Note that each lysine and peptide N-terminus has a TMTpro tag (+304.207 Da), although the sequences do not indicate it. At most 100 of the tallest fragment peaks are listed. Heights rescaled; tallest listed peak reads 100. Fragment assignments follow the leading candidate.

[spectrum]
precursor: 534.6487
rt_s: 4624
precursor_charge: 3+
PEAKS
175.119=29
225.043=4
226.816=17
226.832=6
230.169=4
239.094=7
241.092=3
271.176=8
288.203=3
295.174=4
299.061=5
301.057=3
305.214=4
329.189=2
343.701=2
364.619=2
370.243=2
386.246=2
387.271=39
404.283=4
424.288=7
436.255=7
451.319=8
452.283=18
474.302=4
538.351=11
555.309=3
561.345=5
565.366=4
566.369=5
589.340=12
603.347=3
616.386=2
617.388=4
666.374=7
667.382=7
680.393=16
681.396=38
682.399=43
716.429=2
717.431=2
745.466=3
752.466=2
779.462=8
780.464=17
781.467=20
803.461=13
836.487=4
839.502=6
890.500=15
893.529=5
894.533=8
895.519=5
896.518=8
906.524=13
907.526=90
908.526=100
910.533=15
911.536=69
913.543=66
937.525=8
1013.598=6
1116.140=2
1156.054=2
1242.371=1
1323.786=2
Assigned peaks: 175.119 [y(1)]; 288.203 [y(2)]; 387.271 [y(3)]; 474.302 [y(4)]; 603.347 [y(5)]; 716.429 [y(6)]; 803.461 [y(7)]; 1013.598 [y(9)]; 452.283 [b(1)]; 589.340 [b(2)]; 295.174 [b(2)^2]; 343.701 [b(3)^2]; 271.176 [y(2)-17]; 370.243 [y(3)-17]; 781.467 [b(4)-18]; 424.288 [a(1)]; 561.345 [a(2)]; 305.214 [tag ion]
Putative peptide: FHPLSLESVIR - 99%
Mods: only the fixed ones
Calculated mass: 1600.9262 Da
Precursor error: -1.2 ppm
Bonds covered: 10 of 10
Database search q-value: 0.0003
Source protein: Uncharacterized protein (Bd3668, Q6MH86)
Location: 152-162
Taxon: Bdellovibrio bacteriovorus
Order taken from the database: none

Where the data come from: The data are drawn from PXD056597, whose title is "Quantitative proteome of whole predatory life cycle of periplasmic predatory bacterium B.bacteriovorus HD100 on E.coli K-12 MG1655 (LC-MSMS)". Sample source (organism): Bdellovibrio bacteriovorus HD100. Recorded for this sample: strain: HD100 and K-12 MG1655; material: cell pellet; genotype: wild type; medium: Ca/HEPES buffer. For digestion, trypsin was used. Spectra were acquired on Orbitrap Fusion Lumos.